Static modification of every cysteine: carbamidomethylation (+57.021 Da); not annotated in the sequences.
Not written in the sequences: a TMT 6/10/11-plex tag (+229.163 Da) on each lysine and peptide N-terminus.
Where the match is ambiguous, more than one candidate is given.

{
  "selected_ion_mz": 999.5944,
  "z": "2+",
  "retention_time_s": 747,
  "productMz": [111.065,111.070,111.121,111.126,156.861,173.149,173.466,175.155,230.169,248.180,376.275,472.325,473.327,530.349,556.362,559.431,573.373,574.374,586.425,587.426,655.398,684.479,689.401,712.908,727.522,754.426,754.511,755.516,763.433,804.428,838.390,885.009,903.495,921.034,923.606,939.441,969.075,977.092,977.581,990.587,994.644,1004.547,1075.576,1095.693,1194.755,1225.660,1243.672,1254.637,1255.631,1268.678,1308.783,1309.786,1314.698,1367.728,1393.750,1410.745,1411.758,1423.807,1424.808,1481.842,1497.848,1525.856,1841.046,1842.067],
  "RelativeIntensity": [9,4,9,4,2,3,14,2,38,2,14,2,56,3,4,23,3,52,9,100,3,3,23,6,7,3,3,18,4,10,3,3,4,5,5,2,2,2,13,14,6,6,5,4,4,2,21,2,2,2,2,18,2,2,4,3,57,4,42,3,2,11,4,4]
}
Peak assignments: 230.169 -> intact tag, 376.275 -> y1, 473.327 -> y2, 556.362 -> y3-H2O, 559.431 -> a1, 574.374 -> y3, 587.426 -> b1, 655.398 -> b9(2+), 684.479 -> b2, 689.401 -> y4, 712.908 -> b10(2+), 727.522 -> a3, 754.426 -> b11-H2O(2+), 755.516 -> b3, 763.433 -> b11(2+), 804.428 -> y5, 903.495 -> y6, 923.606 -> b5, 990.587 -> prec-H2O(2+), 994.644 -> b6, 1004.547 -> y7, 1075.576 -> y8, 1095.693 -> b7, 1194.755 -> b8, 1225.660 -> y10-H2O, 1243.672 -> y10, 1309.786 -> b9, 1314.698 -> y11, 1393.750 -> y12-H2O, 1411.758 -> y12, 1424.808 -> b10, 1525.856 -> b11
Peptide: KPAPAATVDDTPK (confidence 0.99)
Molecular formula: C81[13C]12H155N18[15N]3O26 | Precursor mass error: -1.2 ppm | Bond coverage: 11 of 12 | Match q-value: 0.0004 | Observed mass: 1997.174 Da

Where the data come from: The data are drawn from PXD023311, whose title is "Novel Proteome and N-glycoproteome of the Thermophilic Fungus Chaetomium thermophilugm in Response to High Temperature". The sample material stems from Thermochaetoides thermophila. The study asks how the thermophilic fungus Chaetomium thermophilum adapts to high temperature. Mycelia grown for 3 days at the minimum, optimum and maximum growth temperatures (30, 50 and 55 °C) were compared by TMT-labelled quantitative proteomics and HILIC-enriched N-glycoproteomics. Sample details: strain: CGMCC 3.17990; material: mycelium; medium: CCM medium; time: 3 days growth; temperature: 30, 50 and 55 °C mixed in one TMT set; fraction: 2. Enzyme used for proteolysis: trypsin. Spectra were recorded on Q Exactive Plus using HCD fragmentation.